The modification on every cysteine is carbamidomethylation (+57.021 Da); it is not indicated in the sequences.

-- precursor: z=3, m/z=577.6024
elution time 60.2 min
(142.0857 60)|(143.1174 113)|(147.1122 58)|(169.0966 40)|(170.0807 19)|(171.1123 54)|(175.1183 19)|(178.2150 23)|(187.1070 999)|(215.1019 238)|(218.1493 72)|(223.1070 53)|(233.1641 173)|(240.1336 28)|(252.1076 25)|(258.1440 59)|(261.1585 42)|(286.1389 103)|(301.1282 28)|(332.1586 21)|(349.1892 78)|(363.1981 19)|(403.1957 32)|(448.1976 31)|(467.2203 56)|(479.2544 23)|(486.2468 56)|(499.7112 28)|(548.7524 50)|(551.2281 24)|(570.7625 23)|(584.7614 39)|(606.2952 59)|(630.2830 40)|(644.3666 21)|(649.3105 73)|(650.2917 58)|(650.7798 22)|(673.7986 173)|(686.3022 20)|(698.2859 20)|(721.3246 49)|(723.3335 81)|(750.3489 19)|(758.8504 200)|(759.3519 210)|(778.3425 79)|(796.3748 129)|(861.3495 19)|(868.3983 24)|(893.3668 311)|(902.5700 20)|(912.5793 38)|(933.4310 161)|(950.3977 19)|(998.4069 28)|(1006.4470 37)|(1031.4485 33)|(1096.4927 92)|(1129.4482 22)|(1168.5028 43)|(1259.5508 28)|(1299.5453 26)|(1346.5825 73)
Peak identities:
143.1174	int(VA-CO)
147.1122	y1
171.1123	int(VA)
187.1070	a2
215.1019	b2
218.1493	y2
258.1440	a3
286.1389	b3
301.1282	int(YH)
332.1586	y3-NH3
349.1892	y3
448.1976	int(YHF)
467.2203	y7 2+
486.2468	y4
548.7524	y8 2+
630.2830	y9 2+
649.3105	y5
673.7986	y10 2+
723.3335	y11 2+
750.3489	y12-NH3 2+
758.8504	y12 2+
759.3519	y12 2+ isotope
796.3748	y6
933.4310	y7
1096.4927	y8
1259.5508	y9
1346.5825	y10
Possible identities: {"DVAVSYYHFYHMAK": "near certain, 99%"}
Mods: none | Elemental formula: C82H111N19O21S | Calculated monoisotopic mass: 1729.7923 Da | Intensity explained: 67% | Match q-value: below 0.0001 | Neutral mass: 1729.785 Da

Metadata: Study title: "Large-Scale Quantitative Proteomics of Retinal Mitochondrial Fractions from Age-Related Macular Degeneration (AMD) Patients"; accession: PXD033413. The sample analysed here came from Homo sapiens. The sample: material: retinal pigment epithelium, organelle-enriched fraction; clinical group: no AMD (Minnesota Grading System stage 1). Digest: trypsin. Run on Orbitrap Fusion Lumos.